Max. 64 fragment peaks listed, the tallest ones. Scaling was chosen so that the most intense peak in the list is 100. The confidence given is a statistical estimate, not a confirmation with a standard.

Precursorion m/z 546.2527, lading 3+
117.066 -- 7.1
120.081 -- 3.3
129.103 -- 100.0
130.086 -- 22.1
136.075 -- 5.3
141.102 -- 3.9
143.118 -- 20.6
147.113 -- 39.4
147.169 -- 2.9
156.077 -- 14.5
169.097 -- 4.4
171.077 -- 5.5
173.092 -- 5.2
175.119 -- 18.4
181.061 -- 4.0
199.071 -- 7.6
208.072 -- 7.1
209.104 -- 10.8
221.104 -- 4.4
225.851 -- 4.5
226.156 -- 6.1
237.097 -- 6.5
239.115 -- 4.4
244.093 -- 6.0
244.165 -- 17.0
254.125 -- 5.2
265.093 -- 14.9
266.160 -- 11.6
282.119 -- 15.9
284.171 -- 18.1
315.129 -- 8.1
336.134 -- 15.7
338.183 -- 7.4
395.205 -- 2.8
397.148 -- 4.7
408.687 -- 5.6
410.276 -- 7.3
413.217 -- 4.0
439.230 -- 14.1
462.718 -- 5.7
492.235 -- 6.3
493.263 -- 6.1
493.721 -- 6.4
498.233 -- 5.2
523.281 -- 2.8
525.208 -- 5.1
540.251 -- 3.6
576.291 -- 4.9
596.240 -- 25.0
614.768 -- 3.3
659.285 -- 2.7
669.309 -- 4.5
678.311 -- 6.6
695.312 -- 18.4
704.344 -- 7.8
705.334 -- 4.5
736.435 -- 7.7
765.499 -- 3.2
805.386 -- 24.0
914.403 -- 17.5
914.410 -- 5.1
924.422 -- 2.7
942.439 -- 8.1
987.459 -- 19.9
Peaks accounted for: {"y1 +K": 147.113, "y2 +H": 284.171, "y3 +E": 413.217, "y5 +YQ": 704.344, "y6 +T": 805.386, "y7 +H": 942.439, "y11(2+)": 678.311, "y12(3+) +H": 498.233, "b2 +[+57.0215]-SH": 282.119, "b3 +D": 397.148, "b4 +Q": 525.208, "b5 +A": 596.240, "b6 +V": 695.312, "y1-18": 129.103, "y1-17": 130.086, "y2-18": 266.160, "y3-18": 395.205, "y7-18": 924.422, "y7-18(2+)": 462.718, "y11-18(2+)": 669.309, "a1": 117.066, "a2": 254.125, "p-18(3+)": 540.251, "int DQA": 315.129, "int VHT": 338.183, "imm. Y": 136.075}
Sequence: [+57.0215]-SHDQAVHTYQEHK
How sure: low
Alternatives: SH[+57.0215]DQAVHTYQEHK - very low
Localization is not certain.
Neutral mass: 1635.736 Da

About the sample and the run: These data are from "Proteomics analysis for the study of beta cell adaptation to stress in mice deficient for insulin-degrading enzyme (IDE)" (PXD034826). Sampled organism(s): Mus musculus. The sample: strain: NOD; material: pancreatic islets. Proteolytic enzyme: trypsin. For these measurements the instrument was timsTOF. Multiply charged fragments may be listed at their singly charged m/z, since the data were charge-deconvoluted.